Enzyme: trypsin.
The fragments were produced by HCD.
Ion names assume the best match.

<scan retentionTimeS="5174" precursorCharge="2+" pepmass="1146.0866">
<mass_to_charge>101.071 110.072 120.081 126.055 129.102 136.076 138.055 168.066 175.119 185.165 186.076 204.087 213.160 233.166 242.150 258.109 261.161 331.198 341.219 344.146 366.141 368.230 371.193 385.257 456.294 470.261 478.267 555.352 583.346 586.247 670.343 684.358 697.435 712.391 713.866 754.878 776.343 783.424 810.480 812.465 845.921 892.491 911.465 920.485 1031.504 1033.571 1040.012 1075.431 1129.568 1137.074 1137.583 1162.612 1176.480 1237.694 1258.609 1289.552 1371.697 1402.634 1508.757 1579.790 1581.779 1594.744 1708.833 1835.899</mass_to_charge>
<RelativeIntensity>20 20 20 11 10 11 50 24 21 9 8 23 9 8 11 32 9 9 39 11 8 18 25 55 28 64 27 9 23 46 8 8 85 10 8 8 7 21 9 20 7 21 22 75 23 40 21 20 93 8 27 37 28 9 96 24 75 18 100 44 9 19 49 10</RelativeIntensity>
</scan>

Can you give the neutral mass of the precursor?
Taking the proton mass 1.00728 off the m/z and then multiplying by 2 gives 2290.159 Da.

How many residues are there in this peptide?
20 amino acid residues.

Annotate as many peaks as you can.
175.119 y1, 385.257 y3, 456.294 y4, 697.435 y6, 812.465 y7, 1129.568 y10, 1258.609 y11, 1371.697 y12, 1508.757 y13, 754.878 y13^2, 1579.790 y14, 1708.833 y15, 911.465 y16^2, 1040.012 y18^2, 213.160 b2, 341.219 b3, 470.261 b4, 583.346 b5, 712.391 b6, 783.424 b7, 920.485 b8, 1033.571 b9, 1162.612 b10, 1594.744 b14, 1835.899 b16, 368.230 y3-NH3, 845.921 y15-H2O^2, 1031.504 y18-NH3^2, 185.165 a2, 555.352 a5, 892.491 a8, 1137.583 p-NH3^2, 242.150 internal-LQ, 258.109 internal-QE, 371.193 internal-LQE, 101.071 Q immonium, 110.072 H immonium

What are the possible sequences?
VLQEIEAHIEGMEDLQAPLR
P(correct): 0.99
Other contenders: none found

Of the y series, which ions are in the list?
y1, y3, y4, y6, y7, y10, y11, y12, y13, y14, y15, y16 and y18.

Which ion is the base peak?
The m/z 1508.757 peak is y13, meaning the last 13 residues (HIEGMEDLQAPLR), charge 1+.